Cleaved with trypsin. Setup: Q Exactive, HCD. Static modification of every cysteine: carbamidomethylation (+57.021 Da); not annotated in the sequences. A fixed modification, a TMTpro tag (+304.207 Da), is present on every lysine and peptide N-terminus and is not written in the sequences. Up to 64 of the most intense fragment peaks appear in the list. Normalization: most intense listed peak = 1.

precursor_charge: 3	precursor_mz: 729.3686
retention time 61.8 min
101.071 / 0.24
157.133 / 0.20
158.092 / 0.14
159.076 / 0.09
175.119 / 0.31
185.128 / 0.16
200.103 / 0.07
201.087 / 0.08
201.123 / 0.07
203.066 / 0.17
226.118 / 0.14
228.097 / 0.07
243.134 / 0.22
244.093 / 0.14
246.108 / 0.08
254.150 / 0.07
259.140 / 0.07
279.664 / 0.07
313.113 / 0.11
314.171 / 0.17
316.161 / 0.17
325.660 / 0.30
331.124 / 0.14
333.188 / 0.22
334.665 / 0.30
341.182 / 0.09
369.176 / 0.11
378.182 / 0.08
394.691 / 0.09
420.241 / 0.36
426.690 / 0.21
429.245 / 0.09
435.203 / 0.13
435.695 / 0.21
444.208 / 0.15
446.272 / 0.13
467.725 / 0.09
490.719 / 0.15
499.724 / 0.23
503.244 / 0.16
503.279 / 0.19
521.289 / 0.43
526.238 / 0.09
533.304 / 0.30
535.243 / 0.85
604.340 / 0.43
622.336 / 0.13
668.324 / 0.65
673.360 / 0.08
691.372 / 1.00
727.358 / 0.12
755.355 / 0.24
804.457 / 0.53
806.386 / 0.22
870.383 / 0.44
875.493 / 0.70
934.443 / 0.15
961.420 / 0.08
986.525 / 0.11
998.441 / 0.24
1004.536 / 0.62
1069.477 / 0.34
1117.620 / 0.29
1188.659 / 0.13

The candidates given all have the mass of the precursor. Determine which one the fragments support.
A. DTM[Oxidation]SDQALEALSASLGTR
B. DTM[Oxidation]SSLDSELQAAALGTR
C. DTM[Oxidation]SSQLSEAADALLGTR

A

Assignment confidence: 99%
Fragment ions:
ion	m/z
y7	691.37
y9	875.49
b3	668.32
y10	1004.54
y8	804.46
b5	870.38
b2	521.29
y6	604.34
b1	420.24
b7	1069.48
y1	175.12
y5	533.30
y11	1117.62
immonium Q	101.07
b6	998.44
b4	755.36
b5-CH4SO	806.39
internal LE	243.13
y3	333.19
internal AL-CO	157.13
b2-H2O	503.28
y3-NH3	316.16
internal SD	203.07
internal ALE	314.17
internal AL	185.13
b6-CH4SO	934.44
internal SDQ	331.12
y1-NH3	158.09
internal DQ	244.09
y4	446.27
y12	1188.66
a4	727.36
y10-H2O	986.53
internal SDQ-H2O	313.11
y4-NH3	429.25
internal SA	159.08
y7-H2O	673.36
internal EA	201.09
internal SAS	246.11
internal LS	201.12
internal SAS-H2O	228.10
y2-NH3	259.14
internal QA	200.10